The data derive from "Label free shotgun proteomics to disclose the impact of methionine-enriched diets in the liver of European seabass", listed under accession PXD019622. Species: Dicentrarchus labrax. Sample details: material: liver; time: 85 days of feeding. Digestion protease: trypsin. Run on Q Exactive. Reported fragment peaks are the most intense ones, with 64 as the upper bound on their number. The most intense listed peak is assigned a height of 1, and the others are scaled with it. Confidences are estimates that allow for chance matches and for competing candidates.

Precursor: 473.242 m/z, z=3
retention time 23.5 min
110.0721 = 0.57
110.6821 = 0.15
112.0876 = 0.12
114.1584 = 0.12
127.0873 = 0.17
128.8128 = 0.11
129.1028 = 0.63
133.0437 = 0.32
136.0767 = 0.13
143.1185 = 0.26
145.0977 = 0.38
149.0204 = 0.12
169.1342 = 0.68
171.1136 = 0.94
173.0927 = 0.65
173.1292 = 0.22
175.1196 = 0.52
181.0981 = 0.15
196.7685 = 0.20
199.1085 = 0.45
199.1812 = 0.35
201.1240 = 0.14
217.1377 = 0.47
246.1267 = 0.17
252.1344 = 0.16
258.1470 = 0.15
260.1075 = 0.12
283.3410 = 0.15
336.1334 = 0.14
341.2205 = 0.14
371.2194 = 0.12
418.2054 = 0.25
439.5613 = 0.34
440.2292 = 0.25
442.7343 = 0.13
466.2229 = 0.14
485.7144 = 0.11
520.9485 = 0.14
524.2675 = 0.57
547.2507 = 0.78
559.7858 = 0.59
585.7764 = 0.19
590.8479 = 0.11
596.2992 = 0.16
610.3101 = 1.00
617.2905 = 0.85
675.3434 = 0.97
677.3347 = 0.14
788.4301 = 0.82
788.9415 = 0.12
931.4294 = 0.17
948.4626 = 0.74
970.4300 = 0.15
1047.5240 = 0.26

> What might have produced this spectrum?
TPTAVC[Carbamidomethyl]LKENER, 0.99

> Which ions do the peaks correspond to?
112.0876 (R-17 immonium), 133.0437 (C(cam) immonium), 145.0977 (int TA-28), 171.1136 (a2), 173.0927 (int TA), 175.1196 (y1), 181.0981 (b2-18), 199.1085 (b2), 258.1470 (int KE), 260.1075 (int VC[Carbamidomethyl]), 418.2054 (y3), 439.5613 (y11^3+), 466.2229 (y7-17^2+), 524.2675 (y8^2+), 547.2507 (y4), 559.7858 (y9^2+), 610.3101 (y10^2+), 675.3434 (y5), 788.4301 (y6), 931.4294 (y7-17), 948.4626 (y7), 1047.5240 (y8)